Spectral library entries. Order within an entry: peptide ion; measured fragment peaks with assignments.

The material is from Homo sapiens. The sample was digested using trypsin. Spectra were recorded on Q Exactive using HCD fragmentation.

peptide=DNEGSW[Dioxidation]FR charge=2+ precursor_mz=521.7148
1. 73.047 13
2. 84.045 11 <Imm-E-H2O>
3. 86.097 12
4. 87.056 11 <Imm-N>
5. 88.040 100 <a1>
6. 91.923 12
7. 102.055 17 <Imm-E>
8. 120.081 14 <Imm-F>
9. 128.143 23
10. 143.045 13
11. 149.045 24
12. 158.092 12 <y1-NH3>
13. 175.118 65 <y1>
14. 185.056 39
15. 195.040 31
16. 202.082 26 <a2>
17. 212.066 22 <b2-H2O>
18. 213.051 33 <b2-NH3>
19. 223.064 17
20. 230.077 88 <b2>
21. 281.050 18
22. 283.048 20
23. 293.087 17
24. 299.061 36
25. 301.060 51
26. 302.059 14
27. 305.163 12 <y2-NH3>
28. 322.187 49 <y2>
29. 324.082 14
30. 335.101 11
31. 342.093 17 <b3-NH3>
32. 346.973 16
33. 399.116 11 <b4-NH3>
34. 417.033 16
35. 432.258 14
36. 540.255 19 <y3>
37. 627.288 13 <y4>
38. 682.294 12
39. 684.308 57 <y5>
40. 813.348 26 <y6>
Est. probability: 90%